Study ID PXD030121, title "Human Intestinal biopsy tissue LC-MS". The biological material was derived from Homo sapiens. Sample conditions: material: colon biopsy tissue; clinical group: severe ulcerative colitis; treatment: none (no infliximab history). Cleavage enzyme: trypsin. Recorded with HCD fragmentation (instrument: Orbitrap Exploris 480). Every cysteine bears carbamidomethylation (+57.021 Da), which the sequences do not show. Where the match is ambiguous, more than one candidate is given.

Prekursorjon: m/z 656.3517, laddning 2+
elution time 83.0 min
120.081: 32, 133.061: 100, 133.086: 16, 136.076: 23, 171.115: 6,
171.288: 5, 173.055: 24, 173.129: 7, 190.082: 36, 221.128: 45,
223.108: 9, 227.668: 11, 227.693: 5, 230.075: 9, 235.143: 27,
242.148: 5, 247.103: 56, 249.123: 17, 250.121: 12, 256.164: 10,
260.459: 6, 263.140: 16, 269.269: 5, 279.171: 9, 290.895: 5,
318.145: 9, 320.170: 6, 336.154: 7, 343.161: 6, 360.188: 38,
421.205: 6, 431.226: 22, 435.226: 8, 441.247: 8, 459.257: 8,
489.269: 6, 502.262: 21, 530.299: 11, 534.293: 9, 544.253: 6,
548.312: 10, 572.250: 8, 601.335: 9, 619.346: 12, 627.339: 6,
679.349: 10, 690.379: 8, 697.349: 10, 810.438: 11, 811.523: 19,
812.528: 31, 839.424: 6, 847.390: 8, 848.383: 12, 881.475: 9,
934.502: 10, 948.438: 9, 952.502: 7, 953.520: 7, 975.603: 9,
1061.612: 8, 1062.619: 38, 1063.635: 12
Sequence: YVASYLLAALGGN (almost certain, 99%)
Mods: none
Molecular formula: C61H94N14O18
Calculated monoisotopic mass: 1310.6871 Da
Precursor mass error: +1.4 ppm
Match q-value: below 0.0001
Protein: Large ribosomal subunit protein P2 (RPLP2, P05387)
Taxon: Homo sapiens
Measured neutral mass: 1310.689 Da
Termini: one end was not made by the enzyme
Order not shown by the fragments: Y1-V2, A3-S4, Y5-L6
Identified fragments: [(133.061, "y1"), (136.076, "imm(Y)"), (173.055, "y2-NH3"), (190.082, "y2"), (230.075, "y3-NH3"), (235.143, "a2"), (242.148, "int ALG"), (247.103, "y3"), (256.164, "int LAA"), (263.140, "b2"), (343.161, "y4-NH3"), (360.188, "y4"), (421.205, "b4"), (431.226, "y5"), (435.226, "int ASYL"), (502.262, "y6"), (679.349, "b6-H2O"), (697.349, "b6"), (810.438, "b7"), (881.475, "b8"), (934.502, "b9-H2O"), (952.502, "b9")]